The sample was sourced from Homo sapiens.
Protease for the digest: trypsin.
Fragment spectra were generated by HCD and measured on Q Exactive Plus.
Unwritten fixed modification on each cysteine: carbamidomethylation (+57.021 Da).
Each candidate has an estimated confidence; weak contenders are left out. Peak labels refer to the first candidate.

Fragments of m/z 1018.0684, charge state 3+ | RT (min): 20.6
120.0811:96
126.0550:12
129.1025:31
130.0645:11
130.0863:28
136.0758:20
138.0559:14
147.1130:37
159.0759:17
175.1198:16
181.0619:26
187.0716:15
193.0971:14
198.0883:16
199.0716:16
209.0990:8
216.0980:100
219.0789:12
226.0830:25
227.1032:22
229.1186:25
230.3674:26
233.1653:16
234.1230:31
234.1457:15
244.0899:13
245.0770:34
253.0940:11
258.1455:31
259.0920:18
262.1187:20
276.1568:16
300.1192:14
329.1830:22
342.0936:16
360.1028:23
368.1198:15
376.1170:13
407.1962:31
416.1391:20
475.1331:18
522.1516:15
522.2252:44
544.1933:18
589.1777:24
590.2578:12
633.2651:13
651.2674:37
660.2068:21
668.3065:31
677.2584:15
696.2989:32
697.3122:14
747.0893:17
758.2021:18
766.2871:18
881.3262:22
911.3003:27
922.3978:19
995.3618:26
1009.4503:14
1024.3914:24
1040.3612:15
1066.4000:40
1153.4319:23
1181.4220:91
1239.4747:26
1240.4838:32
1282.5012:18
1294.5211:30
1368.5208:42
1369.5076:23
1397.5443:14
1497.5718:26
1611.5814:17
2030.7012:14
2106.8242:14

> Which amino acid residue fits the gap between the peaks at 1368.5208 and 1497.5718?
It works out to 129.0510, which fits glutamate (E) (residue mass 129.0426).

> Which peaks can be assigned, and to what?
216.10: b2
120.08: immonium F
1181.42: y10
522.23: y4
1368.52: b12
1066.40: y9
651.27: y5
147.11: y1
245.08: internal DE
696.30: b6
1240.48: b11 M+1
407.20: y3
258.15: y2-H2O
234.12: internal NF-CO
129.10: y1-H2O
1294.52: y11
130.09: y1-NH3
1497.57: b13
995.36: y8
1239.47: b11
229.12: internal LD
360.10: internal DDE
881.33: y7
329.18: b3
227.10: internal PE
262.12: internal NF
416.14: internal DAND
922.40: b8
766.29: y6
259.09: internal EE
475.13: internal DDED
544.19: internal PESDD
1611.58: b14
159.08: internal DA-CO
342.09: internal DDE-H2O
276.16: y2
199.07: b2-NH3
198.09: b2-H2O
187.07: internal DA
368.12: internal DDH
376.12: internal EDM
633.27: y5-H2O
253.09: internal DH

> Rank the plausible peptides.
SQLDDHPESDDEENFIDANDDEDMEK
Estimated probability: 99%

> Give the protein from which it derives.
CCAAT/enhancer-binding protein zeta (CEBPZ, Q03701), residues 621 to 646.

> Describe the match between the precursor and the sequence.
From the calculated m/z, 1018.0634, an error of +4.9 ppm follows.

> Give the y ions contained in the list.
y1, y2, y3, y4, y5, y6, y7, y8, y9, y10 and y11.